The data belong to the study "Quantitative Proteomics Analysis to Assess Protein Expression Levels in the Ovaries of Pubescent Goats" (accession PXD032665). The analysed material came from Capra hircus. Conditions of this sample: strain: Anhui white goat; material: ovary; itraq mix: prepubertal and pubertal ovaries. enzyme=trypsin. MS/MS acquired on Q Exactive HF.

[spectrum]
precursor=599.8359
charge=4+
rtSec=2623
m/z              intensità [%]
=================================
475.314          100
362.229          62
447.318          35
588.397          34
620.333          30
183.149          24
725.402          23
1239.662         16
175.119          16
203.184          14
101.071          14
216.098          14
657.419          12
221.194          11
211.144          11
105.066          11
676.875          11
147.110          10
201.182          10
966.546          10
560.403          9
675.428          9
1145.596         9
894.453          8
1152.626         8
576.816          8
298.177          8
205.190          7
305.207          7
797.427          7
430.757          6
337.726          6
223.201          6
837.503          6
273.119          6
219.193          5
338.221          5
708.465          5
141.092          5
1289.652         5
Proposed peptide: (+304.21)-GLLSQGSPLSWEETK(+304.21)R
P(correct): 0.99
Alternatives: none
Formula: C92[13C]14H174N28[15N]2O32
Monoisotopic mass: 2395.3321 Da
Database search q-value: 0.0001
From protein: Glutamate--cysteine ligase (GCLC, A0A452EGJ1)
Location: 2-17
Fragment ions: 475.31 (b2); 362.23 (b1); 447.32 (a2); 588.40 (b3); 620.33 (y7²⁺); 183.15 (internal PL-CO); 725.40 (y9²⁺); 1239.66 (y7); 175.12 (y1); 101.07 (Imm-Q); 216.10 (internal SQ); 657.42 (b4-H2O); 211.14 (internal PL); 676.88 (y8²⁺); 966.55 (y5); 560.40 (a3); 675.43 (b4); 1152.63 (y6); 576.82 (y6²⁺); 298.18 (internal SPL); 797.43 (y11²⁺); 837.50 (y4); 273.12 (internal SQG); 708.47 (y3)